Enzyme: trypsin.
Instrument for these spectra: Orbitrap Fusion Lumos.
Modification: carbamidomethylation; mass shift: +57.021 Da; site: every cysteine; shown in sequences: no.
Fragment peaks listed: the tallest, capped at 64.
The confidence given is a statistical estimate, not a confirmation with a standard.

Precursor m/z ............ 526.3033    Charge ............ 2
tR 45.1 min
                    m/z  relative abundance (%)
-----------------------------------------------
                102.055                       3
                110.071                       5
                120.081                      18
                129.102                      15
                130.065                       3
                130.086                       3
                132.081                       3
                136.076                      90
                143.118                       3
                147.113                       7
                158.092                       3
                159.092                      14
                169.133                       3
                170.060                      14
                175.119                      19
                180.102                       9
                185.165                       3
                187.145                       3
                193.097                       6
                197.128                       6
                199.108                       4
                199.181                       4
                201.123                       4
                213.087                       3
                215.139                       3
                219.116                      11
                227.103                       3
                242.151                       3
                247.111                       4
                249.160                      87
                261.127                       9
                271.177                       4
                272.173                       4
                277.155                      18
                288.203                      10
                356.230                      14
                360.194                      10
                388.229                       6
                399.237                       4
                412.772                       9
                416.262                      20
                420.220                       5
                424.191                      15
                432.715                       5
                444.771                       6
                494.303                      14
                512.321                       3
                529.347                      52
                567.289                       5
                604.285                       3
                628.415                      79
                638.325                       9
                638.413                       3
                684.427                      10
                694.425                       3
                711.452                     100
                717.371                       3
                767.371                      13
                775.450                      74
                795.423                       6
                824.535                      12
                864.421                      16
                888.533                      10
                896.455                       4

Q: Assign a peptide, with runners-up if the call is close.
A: YLM[Oxidation]VLQLR
Confidence in the match: 0.99

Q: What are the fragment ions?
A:
175.119 y1
288.203 y2
416.262 y3
529.347 y4
628.415 y5
775.450 y6
388.229 y6^2+
888.533 y7
444.771 y7^2+
277.155 b2
424.191 b3
158.092 y1-NH3
271.177 y2-NH3
399.237 y3-NH3
512.321 y4-NH3
711.452 y6-CH4SO
356.230 y6-CH4SO^2+
824.535 y7-CH4SO
412.772 y7-CH4SO^2+
360.194 b3-CH4SO
249.160 a2
494.303 p-CH4SO^2+
219.116 internal M[Oxidation]V-CO
242.151 internal LQ
247.111 internal M[Oxidation]V
261.127 internal LM[Oxidation]
136.076 Y immonium

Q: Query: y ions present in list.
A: y1, y2, y3, y4, y5, y6 and y7.

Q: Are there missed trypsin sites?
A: No site was missed.

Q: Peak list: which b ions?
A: b2 and b3.